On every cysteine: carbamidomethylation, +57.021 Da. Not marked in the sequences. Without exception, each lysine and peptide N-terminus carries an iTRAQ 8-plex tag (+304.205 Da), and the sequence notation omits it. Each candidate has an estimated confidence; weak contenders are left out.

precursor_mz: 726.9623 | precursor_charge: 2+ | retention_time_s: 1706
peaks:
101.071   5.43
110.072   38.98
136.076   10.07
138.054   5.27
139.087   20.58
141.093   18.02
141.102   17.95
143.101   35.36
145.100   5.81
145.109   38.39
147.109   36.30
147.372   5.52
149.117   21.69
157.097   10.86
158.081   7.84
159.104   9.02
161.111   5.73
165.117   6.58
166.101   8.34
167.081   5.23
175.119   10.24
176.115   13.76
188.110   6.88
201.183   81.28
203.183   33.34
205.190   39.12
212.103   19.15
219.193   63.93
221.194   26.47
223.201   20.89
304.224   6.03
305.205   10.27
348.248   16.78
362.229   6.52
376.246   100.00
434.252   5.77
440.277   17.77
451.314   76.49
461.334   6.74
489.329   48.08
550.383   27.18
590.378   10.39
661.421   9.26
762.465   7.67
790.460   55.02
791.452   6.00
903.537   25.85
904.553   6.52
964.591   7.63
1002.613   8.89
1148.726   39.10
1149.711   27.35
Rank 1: ALTAEIVK (confident)
Modified residues: only the fixed ones | Theoretical neutral mass: 1451.9173 Da | Precursor mass error: -5.0 ppm | Cleavages seen: 7 of 7 | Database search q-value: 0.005 | Stretches of unproven order: none
Annotated peaks: 451.31 [y1]; 550.38 [y2]; 964.59 [y6]; 376.25 [b1]; 489.33 [b2]; 590.38 [b3]; 661.42 [b4]; 790.46 [b5]; 903.54 [b6]; 1002.61 [b7]; 348.25 [a1]; 461.33 [a2]; 762.47 [a5]

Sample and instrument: Protease for the digest: trypsin. The measurements were made on Q Exactive.